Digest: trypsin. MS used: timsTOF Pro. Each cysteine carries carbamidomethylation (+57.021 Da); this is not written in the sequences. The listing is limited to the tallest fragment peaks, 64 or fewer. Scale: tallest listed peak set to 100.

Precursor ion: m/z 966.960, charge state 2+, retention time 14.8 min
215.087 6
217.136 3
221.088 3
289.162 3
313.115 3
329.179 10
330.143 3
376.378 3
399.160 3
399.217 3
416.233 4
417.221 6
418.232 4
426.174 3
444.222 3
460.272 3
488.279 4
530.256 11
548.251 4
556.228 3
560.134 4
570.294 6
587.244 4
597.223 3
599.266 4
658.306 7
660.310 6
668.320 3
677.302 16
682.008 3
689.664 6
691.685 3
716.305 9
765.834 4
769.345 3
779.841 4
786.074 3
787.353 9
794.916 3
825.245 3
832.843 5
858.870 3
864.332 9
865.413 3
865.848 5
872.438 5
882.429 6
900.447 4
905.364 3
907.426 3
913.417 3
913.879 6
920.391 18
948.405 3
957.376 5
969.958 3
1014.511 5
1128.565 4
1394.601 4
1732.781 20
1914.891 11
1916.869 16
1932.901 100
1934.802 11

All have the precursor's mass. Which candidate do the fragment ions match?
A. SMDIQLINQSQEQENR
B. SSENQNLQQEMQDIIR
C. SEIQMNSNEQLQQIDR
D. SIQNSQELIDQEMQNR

Answer: D
For the b and y ions, the match counts are 1 for A, 0 for B, 0 for C and 12 for D.

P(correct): 0.99
What each peak is:
289.162: y2
417.221: y3
548.251: y4
677.302: y5
920.391: y7
1732.781: y14
329.179: b3
530.256: b5
658.306: b6
787.353: b7
900.447: b8
1128.565: b10
769.345: b7-H2O
882.429: b8-H2O
1932.901: precursor
330.143: internal QNS